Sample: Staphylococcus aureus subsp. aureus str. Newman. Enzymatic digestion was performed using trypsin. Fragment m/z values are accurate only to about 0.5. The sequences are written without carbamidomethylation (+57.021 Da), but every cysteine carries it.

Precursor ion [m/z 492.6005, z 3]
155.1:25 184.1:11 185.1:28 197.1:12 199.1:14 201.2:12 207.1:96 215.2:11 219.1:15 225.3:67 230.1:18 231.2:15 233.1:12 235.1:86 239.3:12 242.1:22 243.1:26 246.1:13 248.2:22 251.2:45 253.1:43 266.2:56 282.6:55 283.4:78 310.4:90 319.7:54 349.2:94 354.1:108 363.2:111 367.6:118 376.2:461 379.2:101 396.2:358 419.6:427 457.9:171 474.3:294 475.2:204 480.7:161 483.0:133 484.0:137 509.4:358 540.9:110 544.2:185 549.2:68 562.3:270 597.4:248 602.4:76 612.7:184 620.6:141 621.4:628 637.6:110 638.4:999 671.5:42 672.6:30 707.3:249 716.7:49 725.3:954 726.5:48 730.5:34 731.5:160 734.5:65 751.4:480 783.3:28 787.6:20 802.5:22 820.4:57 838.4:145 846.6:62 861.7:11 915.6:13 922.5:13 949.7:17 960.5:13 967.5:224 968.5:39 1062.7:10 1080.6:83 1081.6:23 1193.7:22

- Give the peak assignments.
  638.4: y5, 725.3: b6, 621.4: y10²⁺, 751.4: y6, 376.2: y6²⁺, 419.6: b7²⁺, 509.4: y4, 396.2: y3, 562.3: b5, 707.3: b6-H2O, 597.4: b10²⁺, 967.5: b8, 544.2: b5-H2O, 457.9: y7²⁺, 838.4: b7, 363.2: b6²⁺, 540.9: b9²⁺, 354.1: b6-H2O²⁺, 379.2: y3-NH3, 207.1: a2, 235.1: b2, 1080.6: b9, 283.4: y2, 734.5: y6-NH3, 820.4: b7-H2O, 266.2: y2-NH3, 319.7: y5²⁺, 968.5: b8+i, 155.1: y1, 1081.6: b9+i, 1193.7: b10

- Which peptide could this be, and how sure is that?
  FSPETYLELLQK(+8.01) - almost certain, 99%

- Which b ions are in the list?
  b2, b5, b6, b7, b8, b9 and b10.